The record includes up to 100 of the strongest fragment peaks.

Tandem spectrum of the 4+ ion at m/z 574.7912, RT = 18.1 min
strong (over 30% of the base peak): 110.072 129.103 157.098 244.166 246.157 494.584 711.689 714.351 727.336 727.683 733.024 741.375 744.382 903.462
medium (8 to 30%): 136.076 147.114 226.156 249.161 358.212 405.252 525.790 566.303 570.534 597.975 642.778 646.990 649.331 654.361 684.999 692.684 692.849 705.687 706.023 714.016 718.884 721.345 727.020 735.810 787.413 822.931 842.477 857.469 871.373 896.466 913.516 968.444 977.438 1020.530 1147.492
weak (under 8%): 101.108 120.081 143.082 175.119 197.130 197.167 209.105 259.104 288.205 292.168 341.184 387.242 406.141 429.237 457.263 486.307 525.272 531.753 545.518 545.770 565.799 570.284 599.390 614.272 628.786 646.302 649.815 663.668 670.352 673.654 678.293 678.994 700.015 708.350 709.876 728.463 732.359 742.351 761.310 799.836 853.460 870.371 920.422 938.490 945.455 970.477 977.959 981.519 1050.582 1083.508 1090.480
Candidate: VGSNM(ox)FAHESGIHADGALKNPK (fairly confident)
Modifications: oxidation on M5
Formula: C98H154N30O32S
Matched intensity: 46%
Backbone bonds with an ion: 16 of 21
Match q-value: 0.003
Observed mass: 2295.136 Da
Peptide ends: one end was not made by the enzyme
Order not shown by the fragments: S3-N4, S10-I12, D15-A17
Marked peaks: 733.024 (y21^3), 129.103 (a2), 244.166 (y2), 110.072 (Imm-H), 714.351 (y20^3 isotope), 157.098 (b2), 913.516 (y9), 525.790 (y10^2), 714.016 (y20^3), 787.413 (y15^2), 842.477 (y8), 896.466 (y17^2), 822.931 (y16^2), 646.990 (y18^3), 718.884 (y14^2), 684.999 (b20^3), 358.212 (y3), 226.156 (y2-H2O), 654.361 (y13^2), 570.534 (precursor-NH3^4), 147.114 (y1), 597.975 (y17^3), 1050.582 (y10), 457.263 (y9^2), 486.307 (y4), 120.081 (Imm-F), 570.284 (precursor-H2O^4), 101.108 (Imm-K), 599.390 (y5), 341.184 (y3-NH3), 406.141 (int GSNM(ox)), 259.104 (int GSN), 209.105 (int AH), 525.272 (y15^3), 709.876 (y14-H2O^2)

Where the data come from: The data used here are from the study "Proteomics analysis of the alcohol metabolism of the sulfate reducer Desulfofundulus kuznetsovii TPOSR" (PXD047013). The sample analysed here came from Desulfofundulus sp. TPOSR. Sample details: strain: TPOSR (DSM 110707); genome: GCF_011393055.1; material: cells; treatment: lactate (20 mM) as electron donor; time: mid-exponential phase. Peptides were generated by digestion with trypsin. MS/MS on Orbitrap Exploris 480, fragmentation by HCD.